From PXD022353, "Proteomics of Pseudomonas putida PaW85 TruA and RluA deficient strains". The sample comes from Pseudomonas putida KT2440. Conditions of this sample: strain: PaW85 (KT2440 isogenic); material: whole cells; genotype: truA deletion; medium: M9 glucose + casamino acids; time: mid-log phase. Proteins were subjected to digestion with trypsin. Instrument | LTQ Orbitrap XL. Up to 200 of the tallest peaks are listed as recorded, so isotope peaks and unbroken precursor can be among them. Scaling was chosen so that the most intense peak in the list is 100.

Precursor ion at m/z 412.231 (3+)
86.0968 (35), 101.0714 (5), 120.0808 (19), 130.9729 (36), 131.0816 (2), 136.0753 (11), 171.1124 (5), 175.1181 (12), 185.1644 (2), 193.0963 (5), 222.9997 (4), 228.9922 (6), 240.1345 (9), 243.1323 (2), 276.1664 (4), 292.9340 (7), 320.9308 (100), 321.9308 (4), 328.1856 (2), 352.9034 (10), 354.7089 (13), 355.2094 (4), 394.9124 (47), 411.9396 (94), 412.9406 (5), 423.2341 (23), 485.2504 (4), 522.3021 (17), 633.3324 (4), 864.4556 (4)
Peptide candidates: {"GTVIDVQVFTR": 0.99}
Source protein: DNA-directed RNA polymerase subunit beta (rpoB, Q88QP2) | Residues: 931-941 | Taxon: Pseudomonas putida | Stretches of unproven order: G1-I4, D5-Q7
Peaks accounted for: [(86.0968, "imm. L/I"), (423.2341, "y3"), (120.0808, "imm. F"), (522.3021, "y4"), (175.1181, "y1"), (240.1345, "b3-H2O"), (101.0714, "imm. Q"), (633.3324, "y5-NH3"), (276.1664, "y2"), (864.4556, "y7"), (131.0816, "a2"), (328.1856, "int VID")]